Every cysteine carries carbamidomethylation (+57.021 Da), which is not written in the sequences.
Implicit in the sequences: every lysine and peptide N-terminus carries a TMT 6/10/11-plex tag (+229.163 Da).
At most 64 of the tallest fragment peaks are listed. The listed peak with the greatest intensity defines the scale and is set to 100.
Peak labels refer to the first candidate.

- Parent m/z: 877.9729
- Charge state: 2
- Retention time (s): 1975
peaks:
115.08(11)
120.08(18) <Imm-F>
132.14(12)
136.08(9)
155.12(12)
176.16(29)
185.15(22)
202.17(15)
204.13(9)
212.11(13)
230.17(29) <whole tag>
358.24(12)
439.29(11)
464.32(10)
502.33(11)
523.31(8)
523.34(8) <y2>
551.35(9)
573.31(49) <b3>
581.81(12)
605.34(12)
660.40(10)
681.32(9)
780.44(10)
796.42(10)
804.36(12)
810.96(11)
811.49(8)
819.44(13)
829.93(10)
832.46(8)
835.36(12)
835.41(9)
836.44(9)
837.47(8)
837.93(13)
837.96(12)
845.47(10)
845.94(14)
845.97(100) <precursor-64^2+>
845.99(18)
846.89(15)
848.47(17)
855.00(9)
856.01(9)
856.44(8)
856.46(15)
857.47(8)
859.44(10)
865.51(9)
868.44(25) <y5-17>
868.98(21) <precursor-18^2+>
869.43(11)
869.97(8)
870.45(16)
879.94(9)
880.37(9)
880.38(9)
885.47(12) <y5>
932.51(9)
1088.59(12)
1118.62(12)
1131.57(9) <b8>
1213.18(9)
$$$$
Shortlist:
- VEDPTVNM(ox)TFK - 90%
Modifications: oxidation on M8
Molecular formula: C72[13C]8H129N15[15N]2O24S
Mass error: -0.8 ppm
Intensity explained: 30%
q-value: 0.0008
Observed mass: 1753.931 Da

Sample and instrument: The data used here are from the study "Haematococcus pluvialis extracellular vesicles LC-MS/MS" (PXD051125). Conditions of this sample: organism: Haematococcus pluvialis; material: extracellular vesicles from culture medium; treatment: high light (350 µmol/m2/s) and sodium acetate (45 mM) stress; extract: exosome protein extraction kit, tryptic peptides; method: TMT labelling, HPLC fractionation, LC-MS/MS. The peptides result from digestion with trypsin.